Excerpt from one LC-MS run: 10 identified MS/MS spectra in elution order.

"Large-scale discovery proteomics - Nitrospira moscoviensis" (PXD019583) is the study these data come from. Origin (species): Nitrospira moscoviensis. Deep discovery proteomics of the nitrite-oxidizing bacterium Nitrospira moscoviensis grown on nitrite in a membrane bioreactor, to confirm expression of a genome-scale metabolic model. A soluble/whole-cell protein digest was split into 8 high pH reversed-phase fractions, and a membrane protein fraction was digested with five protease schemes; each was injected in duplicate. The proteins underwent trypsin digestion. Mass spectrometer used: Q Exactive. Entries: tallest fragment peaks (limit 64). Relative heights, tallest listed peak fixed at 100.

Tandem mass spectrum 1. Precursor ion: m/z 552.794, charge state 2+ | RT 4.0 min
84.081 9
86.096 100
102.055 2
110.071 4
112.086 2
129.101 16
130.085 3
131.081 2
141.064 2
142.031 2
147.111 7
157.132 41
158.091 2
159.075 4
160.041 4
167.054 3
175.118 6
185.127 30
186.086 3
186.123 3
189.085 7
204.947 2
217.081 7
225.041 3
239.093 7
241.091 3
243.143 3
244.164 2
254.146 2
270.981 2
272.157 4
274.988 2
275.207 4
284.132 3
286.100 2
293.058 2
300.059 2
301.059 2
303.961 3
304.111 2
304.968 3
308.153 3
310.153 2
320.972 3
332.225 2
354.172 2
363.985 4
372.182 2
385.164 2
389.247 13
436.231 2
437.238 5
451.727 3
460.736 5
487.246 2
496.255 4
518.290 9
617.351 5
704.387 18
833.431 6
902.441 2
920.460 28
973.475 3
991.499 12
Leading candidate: IASESVEGGKK (very strong, 99%)
Peak annotations: Imm-K-NH3 at 84.08, Imm-L/I at 86.10, Imm-E at 102.06, y1-H2O+ at 129.10, y1-NH3+ at 130.09, int AS-CO at 131.08, int AS-H2O at 141.06, y1+ at 147.11, a2+ at 157.13, int AS at 159.08, b2+ at 185.13, int GK at 186.12, int SE-CO at 189.09, int SE at 217.08, int GGK at 243.14, a3+ at 244.16, b3-H2O+ at 254.15, b3+ at 272.16, y2+ at 275.21, int SES-H2O at 286.10, int SES at 304.11, y3+ at 332.23, int EGGK at 372.18, y4+ at 389.25, y9-H2O++ at 451.73, y9++ at 460.74, y10-H2O++ at 487.25, y10++ at 496.26, y5+ at 518.29, y6+ at 617.35, y7+ at 704.39, y8+ at 833.43, y9-H2O+ at 902.44, y9+ at 920.46, y10-H2O+ at 973.48, y10+ at 991.50

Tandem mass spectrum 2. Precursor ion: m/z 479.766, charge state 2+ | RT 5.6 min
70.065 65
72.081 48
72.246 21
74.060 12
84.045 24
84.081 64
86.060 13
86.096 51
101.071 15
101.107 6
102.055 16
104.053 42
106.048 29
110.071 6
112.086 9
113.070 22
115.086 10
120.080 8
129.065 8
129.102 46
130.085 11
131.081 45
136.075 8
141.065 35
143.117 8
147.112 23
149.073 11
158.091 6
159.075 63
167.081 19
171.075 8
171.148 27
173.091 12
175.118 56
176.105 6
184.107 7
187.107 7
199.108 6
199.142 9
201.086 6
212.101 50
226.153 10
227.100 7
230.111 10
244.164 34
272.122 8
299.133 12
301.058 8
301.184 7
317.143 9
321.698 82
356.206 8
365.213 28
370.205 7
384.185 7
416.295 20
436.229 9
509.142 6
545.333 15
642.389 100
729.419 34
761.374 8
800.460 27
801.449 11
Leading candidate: GTASPELKR (very strong, 99%)
Peak annotations: Imm-P at 70.07, Imm-T at 74.06, Imm-E-H2O at 84.05, Imm-K-NH3 at 84.08, Imm-L/I at 86.10, Imm-K at 101.11, Imm-E at 102.06, Imm-R-NH3 at 112.09, a2+ at 131.08, b2-H2O+ at 141.07, y1-NH3+ at 158.09, b2+ at 159.08, int TA at 173.09, y1+ at 175.12, int PE-CO at 199.11, b3-H2O+ at 212.10, int PE at 227.10, b3+ at 230.11, b4-H2O+ at 299.13, b4+ at 317.14, y5++ at 321.70, y6-H2O++ at 356.21, y6++ at 365.21, y3+ at 416.30, y4+ at 545.33, y5+ at 642.39, y6+ at 729.42, y7+ at 800.46

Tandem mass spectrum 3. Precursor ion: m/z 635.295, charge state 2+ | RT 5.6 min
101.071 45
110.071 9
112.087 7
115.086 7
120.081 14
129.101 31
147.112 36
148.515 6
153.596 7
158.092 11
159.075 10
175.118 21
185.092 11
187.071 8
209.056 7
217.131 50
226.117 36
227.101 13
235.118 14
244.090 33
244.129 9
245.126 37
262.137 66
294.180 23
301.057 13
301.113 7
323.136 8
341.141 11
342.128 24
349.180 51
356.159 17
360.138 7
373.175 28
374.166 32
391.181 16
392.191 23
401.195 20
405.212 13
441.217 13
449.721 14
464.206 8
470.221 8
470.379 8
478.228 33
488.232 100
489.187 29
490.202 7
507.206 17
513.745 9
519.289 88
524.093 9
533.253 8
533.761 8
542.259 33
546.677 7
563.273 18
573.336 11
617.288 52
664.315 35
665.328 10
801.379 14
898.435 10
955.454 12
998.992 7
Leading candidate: ADGAGPHTVDSSR (strong, 90%)
Peak annotations: Imm-H at 110.07, Imm-R-NH3 at 112.09, y1-NH3+ at 158.09, a2+ at 159.08, y1+ at 175.12, b2+ at 187.07, int AGP at 226.12, b3+ at 244.09, y2-NH3+ at 245.13, int DGAG at 301.11, y3+ at 349.18, y7-H2O++ at 392.19, y7++ at 401.20, y8++ at 449.72, y4+ at 464.21, y9++ at 478.23, y10++ at 513.75, y11-H2O++ at 533.25, y11++ at 542.26, y5+ at 563.27, y6+ at 664.32, y7+ at 801.38, y8+ at 898.44, y9+ at 955.45

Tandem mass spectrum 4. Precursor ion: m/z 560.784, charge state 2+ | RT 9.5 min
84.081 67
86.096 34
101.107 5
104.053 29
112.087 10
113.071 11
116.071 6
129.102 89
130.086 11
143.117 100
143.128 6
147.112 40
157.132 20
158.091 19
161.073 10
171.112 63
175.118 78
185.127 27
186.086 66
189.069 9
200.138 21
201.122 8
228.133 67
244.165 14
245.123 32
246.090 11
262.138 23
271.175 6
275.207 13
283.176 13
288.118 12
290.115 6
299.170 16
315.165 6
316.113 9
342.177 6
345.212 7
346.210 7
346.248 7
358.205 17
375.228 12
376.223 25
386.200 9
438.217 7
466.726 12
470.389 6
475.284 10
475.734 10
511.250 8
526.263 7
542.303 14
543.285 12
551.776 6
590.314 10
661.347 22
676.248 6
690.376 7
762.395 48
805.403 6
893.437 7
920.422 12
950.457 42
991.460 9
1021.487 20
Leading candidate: VAGMTADEAKK (very strong, 99%)
Peak annotations: Imm-K-NH3 at 84.08, Imm-K at 101.11, Imm-M at 104.05, y1-H2O+ at 129.10, y1-NH3+ at 130.09, a2+ at 143.12, y1+ at 147.11, int GM-CO at 161.07, b2+ at 171.11, int GM at 189.07, a3+ at 200.14, b3+ at 228.13, y2+ at 275.21, int TAD at 288.12, int GMT at 290.12, int ADE at 316.11, y3+ at 346.25, y8-H2O++ at 438.22, y9-H2O++ at 466.73, y4+ at 475.28, y9++ at 475.73, y10++ at 511.25, p-H2O++ at 551.78, y5+ at 590.31, y6+ at 661.35, y7+ at 762.40, y8+ at 893.44, y9+ at 950.46, y10+ at 1021.49

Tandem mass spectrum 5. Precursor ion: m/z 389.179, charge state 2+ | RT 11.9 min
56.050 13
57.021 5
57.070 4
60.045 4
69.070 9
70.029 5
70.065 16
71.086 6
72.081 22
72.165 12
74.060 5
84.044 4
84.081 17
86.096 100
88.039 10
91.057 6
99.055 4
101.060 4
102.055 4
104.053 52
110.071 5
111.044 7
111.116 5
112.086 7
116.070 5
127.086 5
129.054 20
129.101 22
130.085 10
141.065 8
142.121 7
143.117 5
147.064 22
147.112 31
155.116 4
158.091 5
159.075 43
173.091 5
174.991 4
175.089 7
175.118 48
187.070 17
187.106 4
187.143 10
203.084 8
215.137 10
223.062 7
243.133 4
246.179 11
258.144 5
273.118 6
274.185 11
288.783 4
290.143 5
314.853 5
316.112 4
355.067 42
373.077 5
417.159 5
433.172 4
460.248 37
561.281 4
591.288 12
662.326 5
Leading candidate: DAMAVDR (very strong, 98%)
Peak annotations: Imm-V at 72.08, a1+ at 88.04, Imm-M at 104.05, Imm-R-NH3 at 112.09, y1-NH3+ at 158.09, a2+ at 159.08, y1+ at 175.12, b2+ at 187.07, y2-NH3+ at 273.12, y2+ at 290.14, y4+ at 460.25, y5+ at 591.29, y6+ at 662.33

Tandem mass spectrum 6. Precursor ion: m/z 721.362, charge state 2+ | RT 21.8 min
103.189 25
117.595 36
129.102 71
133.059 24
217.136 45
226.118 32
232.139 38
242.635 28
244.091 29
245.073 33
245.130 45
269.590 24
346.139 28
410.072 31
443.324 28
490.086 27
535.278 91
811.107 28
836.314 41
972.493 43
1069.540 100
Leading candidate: KDEPPTTQIAEGR (strong, 90%)
Peak annotations: b2-H2O+ at 226.12, y2+ at 232.14, y10++ at 535.28, y9+ at 972.49

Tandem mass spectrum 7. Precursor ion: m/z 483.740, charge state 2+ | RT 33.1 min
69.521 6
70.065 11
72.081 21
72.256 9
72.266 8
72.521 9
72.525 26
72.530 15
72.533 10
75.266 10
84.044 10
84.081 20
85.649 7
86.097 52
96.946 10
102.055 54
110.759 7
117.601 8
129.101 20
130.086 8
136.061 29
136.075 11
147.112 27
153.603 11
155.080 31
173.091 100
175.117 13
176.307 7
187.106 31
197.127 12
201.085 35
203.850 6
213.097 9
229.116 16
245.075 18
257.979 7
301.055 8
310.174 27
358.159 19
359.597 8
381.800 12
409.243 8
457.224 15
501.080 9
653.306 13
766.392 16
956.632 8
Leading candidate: AELDEVYK (very strong, 99%)
Peak annotations: Imm-V at 72.08, Imm-E-H2O at 84.04, Imm-K-NH3 at 84.08, Imm-L/I at 86.10, Imm-E at 102.06, y1-H2O+ at 129.10, y1-NH3+ at 130.09, Imm-Y at 136.08, y1+ at 147.11, a2+ at 173.09, b2+ at 201.09, y2+ at 310.17, int ELD at 358.16, y3+ at 409.24, int LDEV at 457.22, y5+ at 653.31, y6+ at 766.39

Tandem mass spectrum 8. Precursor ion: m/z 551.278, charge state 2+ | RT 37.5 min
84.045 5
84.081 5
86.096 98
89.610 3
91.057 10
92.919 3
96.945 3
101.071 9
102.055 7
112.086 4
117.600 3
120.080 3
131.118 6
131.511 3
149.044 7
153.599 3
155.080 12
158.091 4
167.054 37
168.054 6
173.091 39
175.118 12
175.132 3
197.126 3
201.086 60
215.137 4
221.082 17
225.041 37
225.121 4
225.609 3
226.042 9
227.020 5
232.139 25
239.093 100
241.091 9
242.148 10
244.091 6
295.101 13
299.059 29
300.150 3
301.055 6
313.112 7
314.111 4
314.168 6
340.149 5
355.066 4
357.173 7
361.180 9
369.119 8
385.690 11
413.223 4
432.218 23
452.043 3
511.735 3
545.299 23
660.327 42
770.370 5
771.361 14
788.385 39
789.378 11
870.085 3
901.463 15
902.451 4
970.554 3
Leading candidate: AEIQDIAEGR (very strong, 99%)
Peak annotations: Imm-E-H2O at 84.05, Imm-L/I at 86.10, Imm-Q at 101.07, Imm-E at 102.06, Imm-R-NH3 at 112.09, y1-NH3+ at 158.09, a2+ at 173.09, y1+ at 175.12, b2+ at 201.09, y2+ at 232.14, int IQ at 242.15, int QD at 244.09, b3+ at 314.17, int IQD at 357.17, y3+ at 361.18, y7-H2O++ at 385.69, y4+ at 432.22, y5+ at 545.30, y6+ at 660.33, y7-H2O+ at 770.37, y7-NH3+ at 771.36, y7+ at 788.39, y8+ at 901.46

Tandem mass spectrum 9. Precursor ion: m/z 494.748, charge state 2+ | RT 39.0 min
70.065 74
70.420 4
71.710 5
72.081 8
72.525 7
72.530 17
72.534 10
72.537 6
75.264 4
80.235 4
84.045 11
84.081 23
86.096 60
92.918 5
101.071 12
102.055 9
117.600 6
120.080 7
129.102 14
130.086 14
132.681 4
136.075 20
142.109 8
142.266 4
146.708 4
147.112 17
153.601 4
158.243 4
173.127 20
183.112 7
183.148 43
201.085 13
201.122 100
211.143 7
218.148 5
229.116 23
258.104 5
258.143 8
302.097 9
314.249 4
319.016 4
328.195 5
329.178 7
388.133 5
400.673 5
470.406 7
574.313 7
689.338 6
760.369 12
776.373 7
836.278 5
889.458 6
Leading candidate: DLADDIQAK (very strong, 99%)
Peak annotations: Imm-Q-NH3 at 84.05, Imm-K-NH3 at 84.08, Imm-L/I at 86.10, Imm-Q at 101.07, y1-H2O+ at 129.10, y1-NH3+ at 130.09, y1+ at 147.11, a2+ at 201.12, y2+ at 218.15, b2+ at 229.12, int ADD at 302.10, y3-H2O+ at 328.20, y3-NH3+ at 329.18, y5+ at 574.31, y6+ at 689.34, y7+ at 760.37

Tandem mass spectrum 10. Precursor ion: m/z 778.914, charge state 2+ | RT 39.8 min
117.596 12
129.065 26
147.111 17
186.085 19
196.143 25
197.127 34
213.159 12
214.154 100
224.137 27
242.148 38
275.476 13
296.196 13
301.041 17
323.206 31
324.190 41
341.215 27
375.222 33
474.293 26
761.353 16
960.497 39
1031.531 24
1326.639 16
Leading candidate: QIVANAGGEGSVVVEK (strong, 90%)
Peak annotations: int AG at 129.07, y1+ at 147.11, int AN at 186.09, int IV at 213.16, a2+ at 214.15, b2-H2O+ at 224.14, b2+ at 242.15, b3-H2O+ at 323.21, b3-NH3+ at 324.19, b3+ at 341.22, y3+ at 375.22, y4+ at 474.29, y10+ at 960.50, y11+ at 1031.53